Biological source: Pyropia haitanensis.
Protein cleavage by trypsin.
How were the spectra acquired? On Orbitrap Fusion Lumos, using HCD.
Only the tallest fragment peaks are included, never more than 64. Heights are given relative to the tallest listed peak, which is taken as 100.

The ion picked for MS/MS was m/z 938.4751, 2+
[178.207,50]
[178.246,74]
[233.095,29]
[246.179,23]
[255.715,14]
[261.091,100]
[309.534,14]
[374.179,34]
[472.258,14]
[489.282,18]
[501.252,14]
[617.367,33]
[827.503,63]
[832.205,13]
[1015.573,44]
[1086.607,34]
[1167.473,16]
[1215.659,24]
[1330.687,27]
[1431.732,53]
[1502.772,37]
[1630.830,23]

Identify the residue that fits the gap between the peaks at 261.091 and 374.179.
Between the peaks lies a gap of 113.088, matching leucine or isoleucine (L/I), for which the residue mass is 113.084.

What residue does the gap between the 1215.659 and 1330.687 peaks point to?
A difference of 115.028 is observed; it matches aspartate (D), residue mass 115.027.

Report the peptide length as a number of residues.
Length: 17 residues.

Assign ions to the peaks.
| m/z | ion |
|---|---|
| 246.179 | y2 |
| 617.367 | y5 |
| 827.503 | y7 |
| 1015.573 | y9 |
| 1086.607 | y10 |
| 1215.659 | y11 |
| 1330.687 | y12 |
| 1431.732 | y13 |
| 1502.772 | y14 |
| 261.091 | b2 |
| 374.179 | b3 |
| 233.095 | a2 |

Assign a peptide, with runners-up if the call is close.
MEIATDEASTPIKQDVK
P(correct): 99%

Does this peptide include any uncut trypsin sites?
1, after K13.

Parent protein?
Uncharacterized protein (I4F81_012472, A0ACC3CIR9, Pyropia yezoensis), residues 128 to 144.

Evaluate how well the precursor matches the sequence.
Error in ppm: +3.3 (calculated m/z 938.4720).